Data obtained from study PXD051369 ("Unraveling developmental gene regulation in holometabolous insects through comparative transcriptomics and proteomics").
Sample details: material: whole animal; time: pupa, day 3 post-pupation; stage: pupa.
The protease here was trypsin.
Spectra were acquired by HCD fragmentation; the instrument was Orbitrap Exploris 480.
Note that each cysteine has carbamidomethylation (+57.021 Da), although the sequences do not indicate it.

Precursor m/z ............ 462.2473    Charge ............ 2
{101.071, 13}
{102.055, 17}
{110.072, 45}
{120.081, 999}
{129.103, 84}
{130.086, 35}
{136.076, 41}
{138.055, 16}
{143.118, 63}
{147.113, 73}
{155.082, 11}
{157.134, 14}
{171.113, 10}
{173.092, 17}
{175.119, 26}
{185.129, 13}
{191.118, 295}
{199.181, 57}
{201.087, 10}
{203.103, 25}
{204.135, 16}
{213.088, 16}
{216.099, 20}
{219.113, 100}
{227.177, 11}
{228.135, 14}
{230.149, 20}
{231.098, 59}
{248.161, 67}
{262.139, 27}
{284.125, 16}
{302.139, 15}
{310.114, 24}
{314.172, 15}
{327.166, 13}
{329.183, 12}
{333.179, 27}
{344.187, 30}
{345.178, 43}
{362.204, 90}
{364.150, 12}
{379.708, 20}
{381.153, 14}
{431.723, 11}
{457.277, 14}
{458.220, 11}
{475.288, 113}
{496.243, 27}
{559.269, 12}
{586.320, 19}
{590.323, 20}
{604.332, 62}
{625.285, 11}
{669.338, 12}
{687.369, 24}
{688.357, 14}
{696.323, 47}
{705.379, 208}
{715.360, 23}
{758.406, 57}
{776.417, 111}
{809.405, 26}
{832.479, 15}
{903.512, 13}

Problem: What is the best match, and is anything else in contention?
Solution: FATELNTK, probability 0.99

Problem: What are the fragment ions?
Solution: 147.11 is y1, 248.16 is y2, 362.20 is y3, 475.29 is y4, 604.33 is y5, 705.38 is y6, 776.42 is y7, 219.11 is b2, 129.10 is y1-18, 130.09 is y1-17, 230.15 is y2-18, 345.18 is y3-17, 457.28 is y4-18, 586.32 is y5-18, 687.37 is y6-18, 688.36 is y6-17, 758.41 is y7-18, 379.71 is y7-18^2, 191.12 is a2, 155.08 is internal-AT-18, 173.09 is internal-AT, 203.10 is internal-TE-28, 213.09 is internal-TE-18, 216.10 is internal-NT, 228.14 is internal-LN, 231.10 is internal-TE, 329.18 is internal-LNT, 102.06 is immonium E, 120.08 is immonium F
Probable second peptide in the scan: ILAEYADK, 2+, precursor 461.75. Ions: 227.18 is b2, 262.14 is y2, 333.18 is y3, 496.24 is y4, 590.32 is b5, 625.29 is y5, 696.32 is y6, 809.41 is y7